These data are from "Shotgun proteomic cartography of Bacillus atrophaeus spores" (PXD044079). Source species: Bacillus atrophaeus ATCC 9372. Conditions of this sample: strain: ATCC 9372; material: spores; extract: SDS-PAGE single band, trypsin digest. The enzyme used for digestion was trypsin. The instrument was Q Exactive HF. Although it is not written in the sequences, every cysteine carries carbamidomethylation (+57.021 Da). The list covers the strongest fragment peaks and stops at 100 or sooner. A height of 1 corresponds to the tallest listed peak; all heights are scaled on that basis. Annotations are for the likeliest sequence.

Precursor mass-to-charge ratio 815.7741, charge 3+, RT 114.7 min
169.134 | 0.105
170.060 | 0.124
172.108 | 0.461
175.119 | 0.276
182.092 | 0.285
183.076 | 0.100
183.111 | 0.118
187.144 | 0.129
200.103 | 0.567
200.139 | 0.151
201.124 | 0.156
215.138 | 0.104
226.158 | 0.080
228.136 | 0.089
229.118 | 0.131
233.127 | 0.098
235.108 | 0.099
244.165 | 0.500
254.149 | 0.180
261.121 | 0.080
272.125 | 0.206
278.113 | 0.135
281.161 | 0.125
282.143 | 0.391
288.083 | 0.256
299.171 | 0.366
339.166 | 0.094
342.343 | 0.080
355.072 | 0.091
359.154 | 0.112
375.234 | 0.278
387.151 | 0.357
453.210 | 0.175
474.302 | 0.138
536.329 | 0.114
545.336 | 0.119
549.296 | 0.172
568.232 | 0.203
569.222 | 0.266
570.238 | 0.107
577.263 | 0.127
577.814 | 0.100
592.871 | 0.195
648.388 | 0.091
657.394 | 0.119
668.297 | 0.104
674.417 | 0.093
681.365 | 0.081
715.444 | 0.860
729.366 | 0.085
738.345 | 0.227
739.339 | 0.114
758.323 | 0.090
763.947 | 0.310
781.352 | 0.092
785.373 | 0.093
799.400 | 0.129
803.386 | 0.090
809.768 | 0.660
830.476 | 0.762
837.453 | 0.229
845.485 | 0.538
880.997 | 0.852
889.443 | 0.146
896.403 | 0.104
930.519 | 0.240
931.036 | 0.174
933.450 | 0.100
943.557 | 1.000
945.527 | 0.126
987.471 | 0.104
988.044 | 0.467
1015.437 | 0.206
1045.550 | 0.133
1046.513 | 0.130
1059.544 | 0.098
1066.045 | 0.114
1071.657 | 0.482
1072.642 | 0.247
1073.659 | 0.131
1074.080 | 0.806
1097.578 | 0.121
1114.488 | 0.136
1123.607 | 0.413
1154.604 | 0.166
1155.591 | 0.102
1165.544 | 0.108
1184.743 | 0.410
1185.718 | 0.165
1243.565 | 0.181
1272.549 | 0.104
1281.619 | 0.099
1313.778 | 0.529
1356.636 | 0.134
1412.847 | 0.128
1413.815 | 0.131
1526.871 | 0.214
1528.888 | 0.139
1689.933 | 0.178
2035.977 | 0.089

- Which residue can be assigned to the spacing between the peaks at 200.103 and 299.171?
  Observed difference: 99.068. Matching residue: valine (V). Residue mass: 99.068.

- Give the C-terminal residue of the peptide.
  Arginine, written R.

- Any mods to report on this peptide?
  No modification to report.

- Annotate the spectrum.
  - y9, 943.557
- y7, 715.444
- y16^2, 880.997
- y20^2, 1074.080
- y8, 830.476
- parent-18^3, 809.768
- b2, 200.103
- y15^2, 845.485
- y12, 1313.778
- y10, 1071.657
- y18^2, 988.044
- a2, 172.108
- y21^2, 1123.607
- y11, 1184.743
- b3-17, 282.143
- b3, 299.171
- int. VGDD, 387.151
- y14^2, 763.947
- b2-18, 182.092
- y3, 375.234
- y1, 175.119
- b6-17, 569.222
- int. GDD, 288.083
- y17^2, 930.519
- b8-18, 738.345
- y14, 1526.871
- b10-18, 1015.437
- int. VGD, 272.125
- b6-18, 568.232
- y11^2, 592.871
- b12-18, 1243.565
- y15, 1689.933
- b5-18, 453.210
- int. SL, 201.124
- y4, 474.302
- int. YN, 278.113
- b13-18, 1356.636
- y19^2, 1045.550
- int. VE, 229.118
- y13, 1412.847
- b3-18, 281.161
- y12^2, 657.394
- y5, 545.336
- int. SL-18, 183.111
- y10^2, 536.329
- b7-17, 668.297
- b2-17, 183.076
- int. AY, 235.108
- b4-17, 339.166
- y12-18^2, 648.388
- int. AVG, 228.136

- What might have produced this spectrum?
  QAVGDDVAYNVELKIDGLAVSLR (very high)

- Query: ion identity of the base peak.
  mz=943.557; ion=y9; description=the last 9 residues (IDGLAVSLR), charge 1+

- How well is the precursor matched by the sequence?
  Referenced to the computed m/z of 815.7710, the error is +3.8 ppm.

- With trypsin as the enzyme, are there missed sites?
  Yes, 1: after K14.